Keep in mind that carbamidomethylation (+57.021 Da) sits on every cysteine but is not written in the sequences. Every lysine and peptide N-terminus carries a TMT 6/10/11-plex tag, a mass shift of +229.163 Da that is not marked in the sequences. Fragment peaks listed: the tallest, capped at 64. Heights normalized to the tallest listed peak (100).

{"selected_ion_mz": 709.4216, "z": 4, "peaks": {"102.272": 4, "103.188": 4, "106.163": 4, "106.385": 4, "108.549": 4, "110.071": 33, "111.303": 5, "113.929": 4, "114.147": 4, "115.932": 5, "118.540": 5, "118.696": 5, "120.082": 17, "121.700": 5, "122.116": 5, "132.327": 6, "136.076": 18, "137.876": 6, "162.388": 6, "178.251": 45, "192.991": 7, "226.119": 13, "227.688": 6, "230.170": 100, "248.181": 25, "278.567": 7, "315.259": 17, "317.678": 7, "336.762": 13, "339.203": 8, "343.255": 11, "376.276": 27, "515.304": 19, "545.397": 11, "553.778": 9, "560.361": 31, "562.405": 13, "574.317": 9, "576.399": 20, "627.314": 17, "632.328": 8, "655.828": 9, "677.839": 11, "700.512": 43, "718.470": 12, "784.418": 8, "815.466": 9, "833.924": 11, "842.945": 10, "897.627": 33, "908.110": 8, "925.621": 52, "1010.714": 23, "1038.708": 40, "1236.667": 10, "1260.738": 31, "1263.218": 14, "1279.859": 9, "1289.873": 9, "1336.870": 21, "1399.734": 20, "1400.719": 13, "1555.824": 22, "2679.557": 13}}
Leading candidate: LKPQLLQGVYAMGFNRPSK (0.99)
Formula: C122[13C]12H219N30[15N]3O31S | Precursor mass error: -1.3 ppm | Share of listed intensity explained: 56% | Cleavages seen: 11 of 18 | Precursor neutral mass: 2833.657 Da
Ion assignments:
120.082 immonium F
136.076 immonium Y
230.170 tag ion
315.259 a1
339.203 int PQL
343.255 b1
376.276 y1
560.361 y3
574.317 y8-H2O++
576.399 b6++
700.512 b2
718.470 b9++
833.924 y13-NH3++
897.627 a4
925.621 b4
1010.714 a5
1038.708 b5
1236.667 y9
1279.859 b7
1336.870 b8
1399.734 y10
1555.824 y12

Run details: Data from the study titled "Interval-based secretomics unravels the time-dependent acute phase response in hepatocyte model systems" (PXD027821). This one is from Homo sapiens. The proteins had been digested by trypsin. What were the spectra measured on? Q Exactive.